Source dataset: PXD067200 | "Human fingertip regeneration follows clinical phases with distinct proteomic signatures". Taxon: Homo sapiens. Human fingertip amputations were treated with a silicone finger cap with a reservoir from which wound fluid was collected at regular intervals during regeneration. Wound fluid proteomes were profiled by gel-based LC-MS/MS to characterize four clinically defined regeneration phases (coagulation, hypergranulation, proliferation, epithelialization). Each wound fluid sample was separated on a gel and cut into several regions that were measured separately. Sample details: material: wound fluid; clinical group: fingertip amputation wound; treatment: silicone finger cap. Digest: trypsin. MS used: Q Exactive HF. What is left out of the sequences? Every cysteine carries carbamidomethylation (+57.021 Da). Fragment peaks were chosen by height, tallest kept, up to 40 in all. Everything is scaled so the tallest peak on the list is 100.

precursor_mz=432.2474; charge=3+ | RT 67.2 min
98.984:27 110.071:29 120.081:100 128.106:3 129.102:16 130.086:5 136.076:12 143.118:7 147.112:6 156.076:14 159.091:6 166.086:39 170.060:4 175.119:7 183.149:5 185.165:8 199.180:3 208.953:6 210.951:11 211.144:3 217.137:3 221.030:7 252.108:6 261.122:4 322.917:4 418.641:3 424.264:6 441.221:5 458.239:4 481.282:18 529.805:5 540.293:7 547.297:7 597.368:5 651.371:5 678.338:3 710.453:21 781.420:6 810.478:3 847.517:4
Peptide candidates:
1. VRVELLHNPAF [0.99]
Modified residues: none
Calculated monoisotopic mass: 1293.7194 Da
Mass error: +0.8 ppm
Bonds covered: 6 of 10
From protein: Complement C3 (C3, P01024)
Neutral mass: 1293.720 Da
Residues the ladder does not order: V1-L5
Fragment annotation: {"166.086": "y1", "597.368": "b5", "710.453": "b6", "847.517": "b7", "424.264": "b7 2+", "481.282": "b8 2+", "529.805": "b9 2+", "120.081": "b2-NH3 2+", "252.108": "internal HN", "110.071": "Imm-H"}